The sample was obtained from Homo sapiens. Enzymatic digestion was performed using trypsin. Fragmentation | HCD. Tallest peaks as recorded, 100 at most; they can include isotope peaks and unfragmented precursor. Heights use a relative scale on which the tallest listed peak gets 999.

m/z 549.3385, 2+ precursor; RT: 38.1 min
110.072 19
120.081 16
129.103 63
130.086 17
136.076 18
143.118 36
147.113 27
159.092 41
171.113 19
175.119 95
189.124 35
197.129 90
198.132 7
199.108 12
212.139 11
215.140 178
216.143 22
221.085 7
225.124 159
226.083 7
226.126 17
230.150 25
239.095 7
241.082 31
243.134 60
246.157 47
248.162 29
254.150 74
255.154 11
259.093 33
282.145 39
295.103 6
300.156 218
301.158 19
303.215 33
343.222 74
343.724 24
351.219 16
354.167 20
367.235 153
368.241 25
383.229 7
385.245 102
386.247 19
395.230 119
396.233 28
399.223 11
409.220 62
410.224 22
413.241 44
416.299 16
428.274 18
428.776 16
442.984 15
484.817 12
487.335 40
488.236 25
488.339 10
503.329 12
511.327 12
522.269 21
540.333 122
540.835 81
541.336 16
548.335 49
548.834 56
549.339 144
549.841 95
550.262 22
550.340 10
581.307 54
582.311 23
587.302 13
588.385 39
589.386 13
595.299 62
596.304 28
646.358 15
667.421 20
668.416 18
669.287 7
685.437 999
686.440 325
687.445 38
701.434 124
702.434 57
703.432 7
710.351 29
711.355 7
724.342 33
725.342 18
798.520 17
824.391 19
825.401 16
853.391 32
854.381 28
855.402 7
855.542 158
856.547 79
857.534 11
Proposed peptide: Q[+0.9840]LGLPTALKR, probability 0.99
Calculated mass: 1096.6604 Da
Precursor error: +1.8 ppm
Share of listed intensity explained: 68%
Backbone bonds with an ion: 9 of 9
Protein: mRNA turnover protein 4 homolog (MRTO4, Q9UKD2)
Protein's organism: Homo sapiens
Observed mass: 1096.662 Da
Residues the ladder does not order: none
Ion assignments:
175.119 → y_1 +R
303.215 → y_2 +K
416.299 → y_3 +L
487.335 → y_4 +A
588.385 → y_5 +T
685.437 → y_6 +P
343.222 → y_6(2+)
798.520 → y_7 +L
855.542 → y_8 +G
428.274 → y_8(2+)
484.817 → y_9(2+) +L
243.134 → b_2 +Q[+0.9840]L
300.156 → b_3 +G
413.241 → b_4 +L
667.421 → y_6-18
668.416 → y_6-17
225.124 → b_2-18
282.145 → b_3-18
395.230 → b_4-18
215.140 → a_2
385.245 → a_4
540.333 → p-18(2+)
549.339 → p(2+)
143.118 → internal LG-28
171.113 → internal LG
199.108 → internal PT
383.229 → internal LPTA
511.327 → internal PTALK
216.143 → a_2 M+1
226.126 → b_2-18 M+1
301.158 → b_3 M+1
343.724 → y_6(2+) M+1
386.247 → a_4 M+1
396.233 → b_4-18 M+1
428.776 → y_8(2+) M+1
488.339 → y_4 M+1
540.835 → p-18(2+) M+1
541.336 → p-18(2+) M+2
549.841 → p(2+) M+1
550.340 → p(2+) M+2
589.386 → y_5 M+1
686.440 → y_6 M+1
687.445 → y_6 M+2
856.547 → y_8 M+1